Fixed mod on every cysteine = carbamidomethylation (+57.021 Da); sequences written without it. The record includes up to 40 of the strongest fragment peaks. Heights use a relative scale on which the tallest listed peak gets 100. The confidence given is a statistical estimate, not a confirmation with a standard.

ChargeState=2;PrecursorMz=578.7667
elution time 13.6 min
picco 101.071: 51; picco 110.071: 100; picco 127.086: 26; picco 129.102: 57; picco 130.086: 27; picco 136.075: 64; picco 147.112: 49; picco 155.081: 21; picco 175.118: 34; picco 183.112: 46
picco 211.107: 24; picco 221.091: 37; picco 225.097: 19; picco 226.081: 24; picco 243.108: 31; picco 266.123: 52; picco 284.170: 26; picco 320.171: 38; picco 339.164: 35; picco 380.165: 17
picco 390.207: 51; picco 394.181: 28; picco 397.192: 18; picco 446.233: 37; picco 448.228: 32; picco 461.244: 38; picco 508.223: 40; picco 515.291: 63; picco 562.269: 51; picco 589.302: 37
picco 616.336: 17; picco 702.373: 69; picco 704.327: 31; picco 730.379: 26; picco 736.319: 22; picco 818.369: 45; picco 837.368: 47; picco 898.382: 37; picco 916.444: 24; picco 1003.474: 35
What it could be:
  YGVTSSYDHK	99%
PTMs: none
Calculated monoisotopic mass: 1155.5197 Da
Share of listed intensity explained: 28%
Peak assignments: 147.112 y1, 284.170 y2, 736.319 y6, 837.368 y7, 221.091 b2, 129.102 y1-H2O, 130.086 y1-NH3, 110.071 imm(H), 136.075 imm(Y)

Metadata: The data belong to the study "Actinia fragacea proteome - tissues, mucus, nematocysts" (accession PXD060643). Material from Actinia fragacea was analysed. Recorded for this sample: extract: SDT buffer protein extract, trypsin digest. Digestion: trypsin. Run on Q Exactive HF, fragmented with HCD.